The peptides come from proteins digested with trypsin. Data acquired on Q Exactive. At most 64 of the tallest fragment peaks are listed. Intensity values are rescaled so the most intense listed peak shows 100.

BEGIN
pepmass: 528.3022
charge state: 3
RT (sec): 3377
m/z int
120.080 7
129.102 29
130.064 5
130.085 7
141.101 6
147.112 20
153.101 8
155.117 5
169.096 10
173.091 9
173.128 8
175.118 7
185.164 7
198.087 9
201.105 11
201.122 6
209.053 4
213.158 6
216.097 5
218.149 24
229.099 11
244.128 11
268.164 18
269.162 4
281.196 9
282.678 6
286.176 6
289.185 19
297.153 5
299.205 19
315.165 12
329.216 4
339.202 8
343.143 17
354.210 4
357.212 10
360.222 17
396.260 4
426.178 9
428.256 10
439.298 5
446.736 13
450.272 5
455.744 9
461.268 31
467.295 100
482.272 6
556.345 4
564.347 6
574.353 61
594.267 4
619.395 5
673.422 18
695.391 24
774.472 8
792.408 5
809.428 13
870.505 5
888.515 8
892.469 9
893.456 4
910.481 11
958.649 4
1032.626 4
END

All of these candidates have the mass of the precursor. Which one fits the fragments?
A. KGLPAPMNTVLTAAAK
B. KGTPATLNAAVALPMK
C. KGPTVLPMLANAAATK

A, namely KGLPAPMNTVLTAAAK. In terms of matched b and y ions, the counts are 18 for A, 1 for B and 2 for C.

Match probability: 99%
Marked peaks: y1 at 147.112; y2 at 218.149; y3 at 289.185; y4 at 360.222; y5 at 461.268; y6 at 574.353; y7 at 673.422; y8 at 774.472; y9 at 888.515; b3 at 299.205; b4 at 396.260; b5 at 467.295; b6 at 564.347; b6^2 at 282.678; b7 at 695.391; b8 at 809.428; b9 at 910.481; b9^2 at 455.744; y1-H2O at 129.102; y1-NH3 at 130.085; y2-NH3 at 201.122; y6-H2O at 556.345; y9-H2O at 870.505; b2-NH3 at 169.096; b3-H2O at 281.196; b3-H2O^2 at 141.101; b5-NH3 at 450.272; b8-NH3 at 792.408; b9-H2O at 892.469; b9-NH3 at 893.456; b9-H2O^2 at 446.736; a5 at 439.298; int(TA) at 173.091; int(VL-CO) at 185.164; int(NT-H2O) at 198.087; int(PM-CO) at 201.105; int(VL) at 213.158; int(NT) at 216.097; int(PM) at 229.099; int(TAA) at 244.128; int(GLP) at 268.164; int(LTA) at 286.176; int(NTV-H2O) at 297.153; int(NTV) at 315.165; int(GLPA) at 339.202; int(PMN) at 343.143; int(LTAA) at 357.212